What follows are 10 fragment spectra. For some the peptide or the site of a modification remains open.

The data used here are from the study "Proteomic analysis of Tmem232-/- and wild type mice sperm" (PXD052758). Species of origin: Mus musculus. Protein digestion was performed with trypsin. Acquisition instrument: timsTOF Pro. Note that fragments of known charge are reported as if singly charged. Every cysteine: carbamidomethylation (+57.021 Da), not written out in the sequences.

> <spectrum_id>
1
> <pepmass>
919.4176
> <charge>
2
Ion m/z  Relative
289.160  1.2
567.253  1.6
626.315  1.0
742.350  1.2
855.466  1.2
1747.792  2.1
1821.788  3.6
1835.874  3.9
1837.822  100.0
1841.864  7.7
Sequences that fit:
* IRLEEVDDADDYDNR (uncertain)
Fragment ions:
289.160,y2
567.253,y4
855.466,b7
1837.822,prec

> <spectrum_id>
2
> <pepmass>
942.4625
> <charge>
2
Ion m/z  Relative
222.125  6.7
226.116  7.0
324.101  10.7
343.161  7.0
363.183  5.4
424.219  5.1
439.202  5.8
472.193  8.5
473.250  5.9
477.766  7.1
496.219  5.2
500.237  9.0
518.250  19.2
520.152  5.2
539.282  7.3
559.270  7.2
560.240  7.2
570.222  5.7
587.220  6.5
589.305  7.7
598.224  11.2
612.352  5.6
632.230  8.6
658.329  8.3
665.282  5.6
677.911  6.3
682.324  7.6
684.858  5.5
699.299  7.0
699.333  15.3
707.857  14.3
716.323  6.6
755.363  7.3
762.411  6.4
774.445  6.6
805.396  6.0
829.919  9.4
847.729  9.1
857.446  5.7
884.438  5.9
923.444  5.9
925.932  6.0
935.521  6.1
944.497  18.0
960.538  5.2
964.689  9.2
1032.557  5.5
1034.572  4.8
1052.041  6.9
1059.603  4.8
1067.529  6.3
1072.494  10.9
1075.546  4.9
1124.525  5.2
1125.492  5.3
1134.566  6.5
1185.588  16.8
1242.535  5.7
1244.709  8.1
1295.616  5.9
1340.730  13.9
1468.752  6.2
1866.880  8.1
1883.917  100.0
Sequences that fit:
* NDIENILNWNVM[Oxidation]QHK (probable)
PTMs: oxidation on M12
Molecular formula: C81H126N24O26S
Precursor mass error: +5.8 ppm
Organism: Mus musculus
Fragment ions:
343.161,b3
559.270,y4
658.329,y5
699.333,b6
755.363,y6-NH3
1072.494,y8
1185.588,y9
1883.917,prec

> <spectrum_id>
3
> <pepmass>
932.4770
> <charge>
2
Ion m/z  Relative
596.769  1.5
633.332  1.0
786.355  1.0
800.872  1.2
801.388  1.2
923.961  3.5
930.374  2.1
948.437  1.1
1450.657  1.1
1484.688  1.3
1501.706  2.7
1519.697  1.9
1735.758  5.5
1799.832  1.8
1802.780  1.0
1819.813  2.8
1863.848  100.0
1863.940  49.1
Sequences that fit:
* RVTFEADENENITVVK (uncertain)
Fragment ions:
633.332,b5
800.872,b14-H2O^2
801.388,b7-H2O
923.961,prec-NH3^2
948.437,b8
1501.706,b13-H2O
1519.697,b13
1863.940,prec

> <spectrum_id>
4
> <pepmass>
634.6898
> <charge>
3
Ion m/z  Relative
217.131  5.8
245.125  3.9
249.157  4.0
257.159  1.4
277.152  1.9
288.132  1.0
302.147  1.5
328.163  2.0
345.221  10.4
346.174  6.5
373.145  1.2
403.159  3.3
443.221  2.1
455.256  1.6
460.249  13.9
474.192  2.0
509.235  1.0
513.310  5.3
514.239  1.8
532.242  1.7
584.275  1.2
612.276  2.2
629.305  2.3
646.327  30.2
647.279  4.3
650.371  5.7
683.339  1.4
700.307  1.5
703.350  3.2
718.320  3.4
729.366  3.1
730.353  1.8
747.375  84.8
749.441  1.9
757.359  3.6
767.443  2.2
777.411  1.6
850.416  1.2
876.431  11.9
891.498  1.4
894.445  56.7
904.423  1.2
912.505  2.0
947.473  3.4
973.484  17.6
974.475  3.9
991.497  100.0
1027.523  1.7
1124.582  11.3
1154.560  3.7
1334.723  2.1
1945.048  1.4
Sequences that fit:
* LLNNLPLPDYVHPQLR (probable)
PTMs: none
Molecular formula: C88H140N24O23
Precursor mass error: -2.5 ppm
Organism: Mus musculus
Fragment ions:
257.159,y4^2
455.256,b4
513.310,y4
650.371,y5
749.441,y6
912.505,y7
1027.523,y8
1124.582,y9
1334.723,y11

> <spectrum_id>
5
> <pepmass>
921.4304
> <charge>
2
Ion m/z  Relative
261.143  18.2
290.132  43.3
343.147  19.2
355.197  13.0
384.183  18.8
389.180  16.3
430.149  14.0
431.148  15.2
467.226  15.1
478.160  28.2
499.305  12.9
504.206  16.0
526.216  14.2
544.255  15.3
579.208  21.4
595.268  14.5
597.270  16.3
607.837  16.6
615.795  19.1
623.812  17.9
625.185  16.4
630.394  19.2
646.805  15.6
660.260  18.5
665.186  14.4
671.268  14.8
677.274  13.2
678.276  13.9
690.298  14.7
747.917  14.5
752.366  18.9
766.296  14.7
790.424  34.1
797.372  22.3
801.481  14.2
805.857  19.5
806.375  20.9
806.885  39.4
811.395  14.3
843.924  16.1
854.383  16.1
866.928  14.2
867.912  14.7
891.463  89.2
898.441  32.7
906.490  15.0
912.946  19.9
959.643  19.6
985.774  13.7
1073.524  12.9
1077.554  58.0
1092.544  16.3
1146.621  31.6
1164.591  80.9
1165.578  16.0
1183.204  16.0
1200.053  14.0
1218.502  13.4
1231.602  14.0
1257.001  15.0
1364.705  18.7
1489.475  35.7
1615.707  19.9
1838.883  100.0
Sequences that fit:
* MWCTVSWTCLQTIR (secure)
PTMs: only the fixed ones
Molecular formula: C80H124N22O22S3
Precursor mass error: +2.2 ppm
Organism: Mus musculus
Fragment ions:
290.132,a2
478.160,b3
499.305,y4-H2O
579.208,b4
623.812,y10-NH3^2
630.394,y5
660.260,b5-H2O
678.276,b5
790.424,y6
1077.554,y8
1164.591,y9
1364.705,y11

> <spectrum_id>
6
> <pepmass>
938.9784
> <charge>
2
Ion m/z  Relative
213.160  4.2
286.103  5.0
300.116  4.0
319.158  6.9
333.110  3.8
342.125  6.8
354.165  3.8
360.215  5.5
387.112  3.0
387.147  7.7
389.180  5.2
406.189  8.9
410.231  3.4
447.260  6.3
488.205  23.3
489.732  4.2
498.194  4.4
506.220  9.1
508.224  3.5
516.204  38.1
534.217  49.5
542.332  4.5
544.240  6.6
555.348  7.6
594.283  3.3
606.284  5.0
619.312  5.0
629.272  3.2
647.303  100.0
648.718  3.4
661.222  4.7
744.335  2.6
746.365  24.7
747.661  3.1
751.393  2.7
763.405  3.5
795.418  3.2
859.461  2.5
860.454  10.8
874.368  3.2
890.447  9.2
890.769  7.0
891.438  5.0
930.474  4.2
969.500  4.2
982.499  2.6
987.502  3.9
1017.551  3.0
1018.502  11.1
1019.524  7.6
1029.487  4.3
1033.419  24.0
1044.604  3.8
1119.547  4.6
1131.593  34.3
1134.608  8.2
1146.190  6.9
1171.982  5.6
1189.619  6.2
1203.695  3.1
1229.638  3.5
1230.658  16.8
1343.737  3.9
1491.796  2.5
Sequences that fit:
* [Gln->pyro-Glu]-QSTSFLVLQEILESDGK (secure)
PTMs: cyclisation to pyroglutamate on the N-terminus
Molecular formula: C83H133N19O30
Precursor mass error: -2.3 ppm
Organism: Mus musculus
Fragment ions:
213.160,internal LV
300.116,b3
319.158,y3
387.147,b4
406.189,y4
447.260,internal SFLV
506.220,a5
516.204,b5-H2O
534.217,b5
647.303,b6
746.365,b7
859.461,b8
890.447,y8
930.474,prec-NH3^2
969.500,b9-H2O
987.502,b9
1018.502,y9
1131.593,y10
1229.638,b11
1230.658,y11
1343.737,y12

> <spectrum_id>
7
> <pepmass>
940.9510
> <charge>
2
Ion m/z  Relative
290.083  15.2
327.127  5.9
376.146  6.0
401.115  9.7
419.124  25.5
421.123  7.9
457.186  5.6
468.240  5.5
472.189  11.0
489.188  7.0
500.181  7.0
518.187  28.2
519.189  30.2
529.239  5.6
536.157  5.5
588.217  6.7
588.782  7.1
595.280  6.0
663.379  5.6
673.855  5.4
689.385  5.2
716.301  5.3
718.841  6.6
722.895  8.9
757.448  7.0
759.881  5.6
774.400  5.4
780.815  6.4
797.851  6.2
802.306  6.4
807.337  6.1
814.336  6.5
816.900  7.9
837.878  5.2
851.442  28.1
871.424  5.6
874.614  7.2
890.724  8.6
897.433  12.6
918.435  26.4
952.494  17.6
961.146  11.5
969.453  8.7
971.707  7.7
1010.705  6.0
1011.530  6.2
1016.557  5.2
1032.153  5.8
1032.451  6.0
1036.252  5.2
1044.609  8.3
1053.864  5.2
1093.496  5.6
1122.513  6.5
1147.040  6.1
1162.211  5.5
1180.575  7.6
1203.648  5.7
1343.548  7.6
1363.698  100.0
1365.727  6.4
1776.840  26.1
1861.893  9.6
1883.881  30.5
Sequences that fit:
* ECEVPNSLTPADVFFR (probable)
PTMs: only the fixed ones
Molecular formula: C83H125N21O27S
Precursor mass error: +5.3 ppm
Organism: Mus musculus
Fragment ions:
290.083,b2
401.115,b3-H2O
419.124,b3
468.240,y8-NH3^2
500.181,b4-H2O
518.187,b4
722.895,y13-H2O^2
851.442,y7
952.494,y8
1363.698,y12

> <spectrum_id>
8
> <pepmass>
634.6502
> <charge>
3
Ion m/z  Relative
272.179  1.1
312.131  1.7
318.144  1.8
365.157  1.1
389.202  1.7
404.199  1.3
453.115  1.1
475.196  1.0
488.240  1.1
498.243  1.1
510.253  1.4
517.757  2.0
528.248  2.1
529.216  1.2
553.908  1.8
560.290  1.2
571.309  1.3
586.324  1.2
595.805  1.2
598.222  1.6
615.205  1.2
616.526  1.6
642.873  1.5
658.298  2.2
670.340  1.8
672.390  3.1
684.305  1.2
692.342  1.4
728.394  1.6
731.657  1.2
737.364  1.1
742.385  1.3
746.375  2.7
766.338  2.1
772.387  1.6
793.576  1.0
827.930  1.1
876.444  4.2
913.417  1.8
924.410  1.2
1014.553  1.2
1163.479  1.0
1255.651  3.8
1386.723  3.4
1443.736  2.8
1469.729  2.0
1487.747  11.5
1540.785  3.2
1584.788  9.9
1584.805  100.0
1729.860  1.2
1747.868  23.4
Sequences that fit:
* GPYPTMYTYRPWTIR (probable)
PTMs: none
Molecular formula: C90H128N22O22S
Precursor mass error: -0.3 ppm
Organism: Mus musculus
Fragment ions:
318.144,b3
498.243,b5-H2O
672.390,y5
1255.651,y9
1386.723,y10
1469.729,y11-H2O
1487.747,y11
1584.805,y12
1729.860,y13-H2O
1747.868,y13

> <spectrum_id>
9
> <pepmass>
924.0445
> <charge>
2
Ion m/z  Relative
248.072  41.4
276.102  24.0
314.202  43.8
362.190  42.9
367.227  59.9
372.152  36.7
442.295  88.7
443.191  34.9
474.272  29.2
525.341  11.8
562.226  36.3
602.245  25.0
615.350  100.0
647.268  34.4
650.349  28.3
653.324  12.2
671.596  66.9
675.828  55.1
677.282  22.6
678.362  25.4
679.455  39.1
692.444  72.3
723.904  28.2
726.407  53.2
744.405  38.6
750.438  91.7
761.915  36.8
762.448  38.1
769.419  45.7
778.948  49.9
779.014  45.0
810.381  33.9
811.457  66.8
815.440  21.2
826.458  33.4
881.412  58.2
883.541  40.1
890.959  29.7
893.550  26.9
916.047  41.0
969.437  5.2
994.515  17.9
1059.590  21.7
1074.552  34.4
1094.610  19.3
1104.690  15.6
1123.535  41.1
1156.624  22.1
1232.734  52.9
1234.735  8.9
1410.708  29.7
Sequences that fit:
* ILM[Oxidation]QLQADILHIPVVK (probable)
PTMs: oxidation on M3
Molecular formula: C85H147N21O22S
Precursor mass error: -0.3 ppm
Organism: Mus musculus
Fragment ions:
442.295,y4
615.350,b5
692.444,y6
1104.690,y10
1232.734,y11

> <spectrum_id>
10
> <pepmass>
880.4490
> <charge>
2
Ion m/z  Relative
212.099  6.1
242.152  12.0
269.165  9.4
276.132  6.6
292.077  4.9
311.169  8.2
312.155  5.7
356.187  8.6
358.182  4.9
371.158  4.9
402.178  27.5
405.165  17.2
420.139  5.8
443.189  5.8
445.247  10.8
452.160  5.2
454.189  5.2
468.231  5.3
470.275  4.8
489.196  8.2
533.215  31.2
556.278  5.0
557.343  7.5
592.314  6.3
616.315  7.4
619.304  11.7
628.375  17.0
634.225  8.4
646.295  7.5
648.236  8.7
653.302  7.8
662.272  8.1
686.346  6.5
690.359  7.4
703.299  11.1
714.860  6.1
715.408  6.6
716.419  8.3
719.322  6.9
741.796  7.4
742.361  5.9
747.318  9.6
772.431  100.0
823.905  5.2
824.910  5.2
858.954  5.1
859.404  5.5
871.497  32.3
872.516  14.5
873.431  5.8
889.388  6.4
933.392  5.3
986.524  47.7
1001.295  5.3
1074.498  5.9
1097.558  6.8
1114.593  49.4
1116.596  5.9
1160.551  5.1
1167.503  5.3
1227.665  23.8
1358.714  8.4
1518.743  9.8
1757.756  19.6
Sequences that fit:
* IQCMLQDVGSALATPR (secure)
PTMs: only the fixed ones
Molecular formula: C73H126N22O24S2
Precursor mass error: +4.4 ppm
Organism: Mus musculus
Fragment ions:
242.152,b2
292.077,internal CM
356.187,y3-NH3
402.178,b3
420.139,internal QCM
533.215,b4
557.343,y5
628.375,y6
646.295,b5
715.408,y7
772.431,y8
823.905,y15^2
871.497,y9
889.388,b7
986.524,y10
1097.558,y11-NH3
1114.593,y11
1227.665,y12
1358.714,y13
1518.743,y14